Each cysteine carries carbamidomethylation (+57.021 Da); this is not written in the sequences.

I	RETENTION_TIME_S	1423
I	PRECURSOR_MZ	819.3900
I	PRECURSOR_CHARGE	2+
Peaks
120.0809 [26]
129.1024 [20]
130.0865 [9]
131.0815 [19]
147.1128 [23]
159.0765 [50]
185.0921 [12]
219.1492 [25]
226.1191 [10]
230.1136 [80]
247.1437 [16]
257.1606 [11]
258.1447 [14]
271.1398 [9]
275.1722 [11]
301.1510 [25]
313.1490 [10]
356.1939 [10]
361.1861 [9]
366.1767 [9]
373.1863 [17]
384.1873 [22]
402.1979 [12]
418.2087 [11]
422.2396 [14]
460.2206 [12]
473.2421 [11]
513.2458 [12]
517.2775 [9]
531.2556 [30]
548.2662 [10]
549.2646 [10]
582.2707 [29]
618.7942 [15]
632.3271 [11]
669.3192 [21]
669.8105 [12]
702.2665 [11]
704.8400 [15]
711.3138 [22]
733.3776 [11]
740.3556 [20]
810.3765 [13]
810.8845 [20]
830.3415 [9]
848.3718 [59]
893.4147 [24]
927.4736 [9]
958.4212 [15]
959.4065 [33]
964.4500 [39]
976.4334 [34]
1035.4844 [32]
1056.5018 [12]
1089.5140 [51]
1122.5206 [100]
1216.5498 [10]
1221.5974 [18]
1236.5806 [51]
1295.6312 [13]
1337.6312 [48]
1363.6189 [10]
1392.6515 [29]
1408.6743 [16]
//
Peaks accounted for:
120.0809,imm(F)
129.1024,y1-H2O
130.0865,y1-NH3
131.0815,a2
147.1128,y1
159.0765,b2
230.1136,b3
257.1606,y2-H2O
258.1447,y2-NH3
275.1722,y2
301.1510,b4
384.1873,b5-H2O
402.1979,b5
422.2396,y3
531.2556,b6-H2O
549.2646,b6
582.2707,y4
618.7942,y9++
669.3192,y10++
704.8400,y11++
711.3138,y5
740.3556,y12++
810.8845,prec-NH3++
848.3718,y6
927.4736,b9
958.4212,y7-H2O
959.4065,y7-NH3
976.4334,y7
1056.5018,b10
1089.5140,y8
1216.5498,b11
1236.5806,y9
1337.6312,y10
1363.6189,b12
1408.6743,y11
Best hit: SAAATFIQHECFQK
Est. probability: 99%
Elemental formula: C72H108N20O22S
Monoisotopic mass: 1636.7668 Da
Precursor error: -0.8 ppm
Bond coverage: 12 of 13
Protein match: Plakophilin-2 (PKP2, Q99959)
Protein positions: 371-384
Taxon: Homo sapiens
Likely co-fragmented peptide: FVGNVSAACTSQELR/2 at m/z 819.90, with b2 247.1437, b4 418.2087, b5 517.2775, y7 893.4147, y8 964.4500, y9 1035.4844, y10 1122.5206, y11 1221.5974, y13 1392.6515

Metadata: Sampled organism(s): Homo sapiens. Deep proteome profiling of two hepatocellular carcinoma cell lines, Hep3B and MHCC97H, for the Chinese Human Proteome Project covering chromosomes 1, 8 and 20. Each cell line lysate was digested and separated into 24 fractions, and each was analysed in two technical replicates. Acquired with HCD fragmentation.